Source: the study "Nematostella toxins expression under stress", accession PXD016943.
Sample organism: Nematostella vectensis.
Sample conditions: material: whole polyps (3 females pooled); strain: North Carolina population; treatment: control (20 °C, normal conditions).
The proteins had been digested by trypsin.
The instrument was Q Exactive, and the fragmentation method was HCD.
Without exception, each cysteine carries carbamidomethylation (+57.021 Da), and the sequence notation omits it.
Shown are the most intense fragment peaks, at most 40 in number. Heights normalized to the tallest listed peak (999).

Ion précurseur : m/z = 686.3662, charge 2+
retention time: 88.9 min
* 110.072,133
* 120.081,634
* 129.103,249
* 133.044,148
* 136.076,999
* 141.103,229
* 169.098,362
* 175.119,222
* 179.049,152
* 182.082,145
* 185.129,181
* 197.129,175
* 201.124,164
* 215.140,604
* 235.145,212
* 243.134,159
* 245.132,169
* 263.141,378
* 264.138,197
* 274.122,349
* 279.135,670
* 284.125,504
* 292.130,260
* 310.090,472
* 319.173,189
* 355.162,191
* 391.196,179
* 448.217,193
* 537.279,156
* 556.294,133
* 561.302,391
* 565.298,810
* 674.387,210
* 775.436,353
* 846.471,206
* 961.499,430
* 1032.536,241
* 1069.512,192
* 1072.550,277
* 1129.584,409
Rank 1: ELPADATLLESGR
How sure: 0.99
Modifications: none
Elemental formula: C58H98N16O22
Intensity explained: 43%
Bond coverage: 10 of 12
Protein match: Uncharacterized protein (NEMVEDRAFT_v1g213955, A7SL33)
Residues: 105-117
Protein's organism: Nematostella vectensis
Precursor neutral mass: 1370.718 Da
Specificity: one end was not made by the enzyme
Peak labels:
* 175.119 = y1 +R
* 319.173 = y3 +SG
* 448.217 = y4 +E
* 561.302 = y5 +L
* 674.387 = y6 +L
* 775.436 = y7 +T
* 846.471 = y8 +A
* 961.499 = y9 +D
* 1032.536 = y10 +A
* 1129.584 = y11 +P
* 565.298 = y11++
* 243.134 = b2 +EL
* 556.294 = y11-H2O++
* 215.140 = a2
* 284.125 = PAD internal
* 355.162 = PADA internal